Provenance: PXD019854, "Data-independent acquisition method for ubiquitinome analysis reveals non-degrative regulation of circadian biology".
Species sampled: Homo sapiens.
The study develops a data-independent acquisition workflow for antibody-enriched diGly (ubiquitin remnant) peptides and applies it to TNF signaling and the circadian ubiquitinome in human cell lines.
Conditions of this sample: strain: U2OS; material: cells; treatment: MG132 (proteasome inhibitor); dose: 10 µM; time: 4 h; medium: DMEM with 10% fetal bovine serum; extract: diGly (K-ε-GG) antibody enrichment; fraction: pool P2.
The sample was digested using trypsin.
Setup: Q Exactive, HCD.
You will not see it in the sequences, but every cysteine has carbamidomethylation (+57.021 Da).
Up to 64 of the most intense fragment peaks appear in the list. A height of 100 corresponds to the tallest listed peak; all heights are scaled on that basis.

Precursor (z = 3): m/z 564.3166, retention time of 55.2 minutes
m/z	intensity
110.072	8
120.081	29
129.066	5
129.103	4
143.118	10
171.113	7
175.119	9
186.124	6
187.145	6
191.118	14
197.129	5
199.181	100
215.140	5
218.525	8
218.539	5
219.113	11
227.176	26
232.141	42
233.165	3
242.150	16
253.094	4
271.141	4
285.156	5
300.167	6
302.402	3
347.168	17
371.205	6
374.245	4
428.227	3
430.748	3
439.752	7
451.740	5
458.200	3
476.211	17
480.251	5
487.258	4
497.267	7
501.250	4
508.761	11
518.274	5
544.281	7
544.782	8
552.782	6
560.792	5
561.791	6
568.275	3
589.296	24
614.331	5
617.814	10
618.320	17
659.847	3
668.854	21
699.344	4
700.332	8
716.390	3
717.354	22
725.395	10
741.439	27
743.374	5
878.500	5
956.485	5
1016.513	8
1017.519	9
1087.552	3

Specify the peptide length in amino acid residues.
14 residues.

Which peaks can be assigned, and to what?
175.12 is y1 +R, 741.44 is y5, 878.50 is y6 +H, 439.75 is y6^2, 497.27 is y7^2 +D, 561.79 is y8^2 +E, 668.85 is y10^2 +TL, 725.40 is y11^2 +L, 129.07 is b2 +AG, 242.15 is b3 +L, 552.78 is y8-H2O^2, 659.85 is y10-H2O^2, 716.39 is y11-H2O^2, 110.07 is H immonium

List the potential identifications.
AGLLTLEDHPNIK[+114.0429]R
Probability: 0.90
Likely interfering peptide: VANVELYYR, charge 2, m/z 563.80; its peaks: 171.11 is b2, 285.16 is b3, 501.25 is y3, 614.33 is y4, 743.37 is y5, 956.49 is y7